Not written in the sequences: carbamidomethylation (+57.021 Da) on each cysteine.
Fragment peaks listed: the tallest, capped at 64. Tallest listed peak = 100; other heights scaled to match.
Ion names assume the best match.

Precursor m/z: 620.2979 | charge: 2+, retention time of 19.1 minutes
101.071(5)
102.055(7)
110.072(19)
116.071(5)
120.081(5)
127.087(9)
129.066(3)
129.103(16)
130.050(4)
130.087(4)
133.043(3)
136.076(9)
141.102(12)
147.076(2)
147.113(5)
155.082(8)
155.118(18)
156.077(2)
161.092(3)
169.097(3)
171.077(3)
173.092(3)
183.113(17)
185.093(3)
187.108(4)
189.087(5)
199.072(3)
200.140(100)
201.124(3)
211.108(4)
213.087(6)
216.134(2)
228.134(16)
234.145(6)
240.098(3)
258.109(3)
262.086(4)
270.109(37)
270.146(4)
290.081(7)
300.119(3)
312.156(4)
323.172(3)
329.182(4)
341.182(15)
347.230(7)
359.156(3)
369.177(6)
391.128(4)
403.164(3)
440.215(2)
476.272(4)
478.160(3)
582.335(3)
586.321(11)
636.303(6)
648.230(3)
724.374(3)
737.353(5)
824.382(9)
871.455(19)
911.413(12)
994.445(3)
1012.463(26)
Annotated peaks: 102.055 imm E; 129.103 y1-H2O; 130.087 y1-NH3; 133.043 imm C(cam); 147.113 y1; 161.092 int(TS-CO); 171.077 int(TS-H2O); 183.113 int(LS-H2O); 189.087 int(TS); 200.140 a2; 201.124 int(LS); 211.108 b2-NH3; 216.134 y2-H2O; 228.134 b2; 234.145 y2; 262.086 int(TC); 290.081 int(CE); 312.156 b3-NH3; 329.182 b3; 347.230 y3; 369.177 y6++; 391.128 int(TCE); 403.164 int(CEL); 476.272 y4; 478.160 int(STCE); 636.303 y5; 737.353 y6; 824.382 y7; 911.413 y8; 994.445 y9-H2O; 1012.463 y9
Candidate: NITSSTCELSK
Confidence: secure, 99%
Other contenders: -
Mods: only the fixed ones; Mass error: -0.0 ppm; Bonds covered: 9 of 10; Residues the ladder does not order: N1-I2

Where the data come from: Organism(s): Homo sapiens. The study asks why the celiac disease associated HLA-DQ variants DQ2.5, DQ2.2 and DQ7.5 carry different disease risks by comparing the self-peptides they present. HLA-DQ molecules were affinity purified from nine EBV-transformed B-lymphoblastoid cell lines, three per DQ type, and the bound peptides were eluted. Each cell line had two biological experiments, each run in triplicate by LC-MS/MS, for label-free relative quantification and binding motif analysis. Experimental condition: strain: EBV-transformed B-lymphoblastoid cell line; material: cells; medium: RPMI with 10% fetal calf serum; extract: HLA-DQ bound peptides, anti-DQ affinity purification and acid elution; method: nano-LC C18, Q Exactive data-dependent acquisition, positive mode. Method used for fragmentation: HCD.